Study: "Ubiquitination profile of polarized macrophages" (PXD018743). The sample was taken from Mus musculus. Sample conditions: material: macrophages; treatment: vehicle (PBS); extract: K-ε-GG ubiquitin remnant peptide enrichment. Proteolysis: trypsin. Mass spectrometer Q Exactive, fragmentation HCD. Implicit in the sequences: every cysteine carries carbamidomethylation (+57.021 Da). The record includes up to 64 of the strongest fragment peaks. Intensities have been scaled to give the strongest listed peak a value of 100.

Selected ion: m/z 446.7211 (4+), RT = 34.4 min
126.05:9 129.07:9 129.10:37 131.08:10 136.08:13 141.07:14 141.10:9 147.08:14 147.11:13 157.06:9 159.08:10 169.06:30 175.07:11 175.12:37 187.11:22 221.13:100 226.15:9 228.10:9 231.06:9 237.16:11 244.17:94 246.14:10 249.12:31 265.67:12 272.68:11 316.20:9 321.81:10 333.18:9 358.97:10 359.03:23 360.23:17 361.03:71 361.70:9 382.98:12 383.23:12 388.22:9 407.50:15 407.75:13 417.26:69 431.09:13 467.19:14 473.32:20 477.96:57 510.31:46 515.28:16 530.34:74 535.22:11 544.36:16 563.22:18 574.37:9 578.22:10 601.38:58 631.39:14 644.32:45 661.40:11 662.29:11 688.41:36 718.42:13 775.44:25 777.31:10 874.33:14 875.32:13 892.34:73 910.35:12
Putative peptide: EGEQHVDDVSSALK[GG]R
How sure: very strong, 99%
PTMs: a diglycine remnant of ubiquitin on K14; Calculated monoisotopic mass: 1782.8497 Da; Matched intensity: 34%; Bonds covered: 7 of 14; Species: Mus musculus; Neutral mass: 1782.855 Da; Order not shown by the fragments: E1-D8
Annotation: 175.12 is y1 +R; 417.26 is y2 +K[GG]; 530.34 is y3 +L; 265.67 is y3++; 601.38 is y4 +A; 688.41 is y5 +S; 775.44 is y6 +S; 388.22 is y6++; 910.35 is b8; 169.06 is b2-H2O; 563.22 is b5-H2O; 662.29 is b6-H2O; 777.31 is b7-H2O; 892.34 is b8-H2O; 159.08 is a2; 467.19 is internal HVDD